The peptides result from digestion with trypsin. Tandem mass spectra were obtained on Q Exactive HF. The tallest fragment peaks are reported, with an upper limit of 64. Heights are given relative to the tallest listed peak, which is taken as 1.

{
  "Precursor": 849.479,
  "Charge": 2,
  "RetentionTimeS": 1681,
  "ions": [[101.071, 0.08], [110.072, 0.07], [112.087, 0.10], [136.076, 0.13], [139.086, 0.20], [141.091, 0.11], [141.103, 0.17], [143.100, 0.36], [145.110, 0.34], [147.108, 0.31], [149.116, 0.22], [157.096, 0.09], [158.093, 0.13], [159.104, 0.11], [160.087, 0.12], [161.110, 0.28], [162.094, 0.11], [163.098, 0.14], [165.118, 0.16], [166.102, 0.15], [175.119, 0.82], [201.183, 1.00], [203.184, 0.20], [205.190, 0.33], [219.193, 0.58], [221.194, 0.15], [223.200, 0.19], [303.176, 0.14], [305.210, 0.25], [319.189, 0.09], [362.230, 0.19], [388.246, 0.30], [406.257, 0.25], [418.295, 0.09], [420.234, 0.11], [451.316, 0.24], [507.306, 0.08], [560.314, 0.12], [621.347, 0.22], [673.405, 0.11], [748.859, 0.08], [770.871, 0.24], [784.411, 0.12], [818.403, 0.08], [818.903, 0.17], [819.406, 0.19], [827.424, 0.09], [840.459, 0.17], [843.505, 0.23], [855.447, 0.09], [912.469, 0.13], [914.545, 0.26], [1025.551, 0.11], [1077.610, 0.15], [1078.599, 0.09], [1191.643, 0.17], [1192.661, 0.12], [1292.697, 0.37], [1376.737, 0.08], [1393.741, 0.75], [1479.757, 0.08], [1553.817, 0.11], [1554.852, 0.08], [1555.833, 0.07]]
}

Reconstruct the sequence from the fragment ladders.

The precursor appears at m/z 849.479 with charge 2+; its neutral mass is 1696.943 Da.

y series read C-terminus first; origin at water plus a proton (19.018):
y1 175.119: +156.101 = R
y? 560.314: +385.195 = a gap that this step does not resolve
y? 673.405: +113.091 = L/I
y? 843.505: +170.100 = a gap, perhaps A + V, or G + L/I
y? 914.545: +71.040 = A
y? 1077.610: +163.065 = Y
y? 1191.643: +114.033 = N
y? 1292.697: +101.054 = T
From: last y ion; to: whole peptide (MH+); difference: 405.25 = T with the terminal +304.21

In the b series, reading runs from the N-terminus and begins at a proton (1.007):
b1 406.257: +405.250 = T with the terminal +304.21
b2 507.306: +101.049 = T
b3 621.347: +114.041 = N
b4 784.411: +163.064 = Y
b5 855.447: +71.036 = A
b6 912.469: +57.022 = G
b7 1025.551: +113.082 = L/I

Reading, N- to C-terminus: [+304.2054]-TTNYAGLL(385.195 Da)R (unresolved stretches are given as masses). L = Leu or Ile.

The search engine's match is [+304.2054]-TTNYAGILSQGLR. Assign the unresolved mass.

385.195 Da is SQGL, whose residues add up to 385.196.
Calculated mass 1696.941 Da; observed 1696.943 Da.

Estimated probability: 99%
Peak assignments: 175.119 [y1], 560.314 [y5], 673.405 [y6], 843.505 [y8], 914.545 [y9], 1077.610 [y10], 1191.643 [y11], 1292.697 [y12], 406.257 [b1], 507.306 [b2], 621.347 [b3], 784.411 [b4], 855.447 [b5], 912.469 [b6], 1025.551 [b7], 158.093 [y1-NH3], 840.459 [precursor-H2O²⁺], 101.071 [immonium Q], 112.087 [immonium R-NH3], 136.076 [immonium Y], 305.210 [whole tag]